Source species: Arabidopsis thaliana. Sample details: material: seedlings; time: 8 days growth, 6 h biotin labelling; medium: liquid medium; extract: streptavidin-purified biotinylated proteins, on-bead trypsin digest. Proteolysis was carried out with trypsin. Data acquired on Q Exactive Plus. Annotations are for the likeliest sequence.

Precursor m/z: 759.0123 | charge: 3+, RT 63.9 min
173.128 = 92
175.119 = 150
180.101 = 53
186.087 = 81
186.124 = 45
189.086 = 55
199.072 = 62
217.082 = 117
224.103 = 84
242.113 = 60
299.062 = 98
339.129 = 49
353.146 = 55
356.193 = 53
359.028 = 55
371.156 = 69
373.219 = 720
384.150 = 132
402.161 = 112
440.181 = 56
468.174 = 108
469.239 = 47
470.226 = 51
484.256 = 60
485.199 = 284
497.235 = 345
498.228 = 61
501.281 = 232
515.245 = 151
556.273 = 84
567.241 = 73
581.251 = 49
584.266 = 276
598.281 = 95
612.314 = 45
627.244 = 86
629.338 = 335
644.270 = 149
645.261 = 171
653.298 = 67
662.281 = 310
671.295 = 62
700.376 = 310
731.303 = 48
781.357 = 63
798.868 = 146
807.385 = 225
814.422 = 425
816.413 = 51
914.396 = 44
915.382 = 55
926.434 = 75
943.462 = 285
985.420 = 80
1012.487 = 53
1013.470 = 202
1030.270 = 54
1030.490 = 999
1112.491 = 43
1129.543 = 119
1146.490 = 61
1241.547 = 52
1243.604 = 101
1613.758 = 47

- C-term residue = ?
  Arginine, symbol R.

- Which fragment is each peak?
  y9: 1030.490
y3: 373.219
y7: 814.422
b5-H2O: 497.235
y5: 629.338
b6: 662.281
y6: 700.376
y8: 943.462
PGSEN internal: 485.199
PGSENV internal: 584.266
y4: 501.281
y15^2: 807.385
y9-NH3: 1013.470
b6-NH3: 645.261
b5: 515.245
y1: 175.119
b6-H2O: 644.270
y15-NH3^2: 798.868
b4-H2O: 384.150
y10: 1129.543
b2: 217.082
b4: 402.161
y11: 1243.604
b6-CH4SO: 598.281
y10-H2O^2: 556.273
PGS-H2O internal: 224.103
AN internal: 186.087
y8-NH3: 926.434
PGSE internal: 371.156
b2-H2O: 199.072
b5-NH3: 498.228
b11: 1146.490
PGS internal: 242.113
y4-NH3: 484.256
a2: 189.086
y3-NH3: 356.193
y9-H2O: 1012.487
y15: 1613.758
y5-NH3: 612.314

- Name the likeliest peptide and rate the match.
  ESANLM(ox)PGSENVSENAQQPTR [99%]

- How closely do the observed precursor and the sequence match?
  Theory gives m/z 759.0134; the error is then -1.4 ppm.

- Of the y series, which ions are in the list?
  y1, y3, y4, y5, y6, y7, y8, y9, y10, y11 and y15.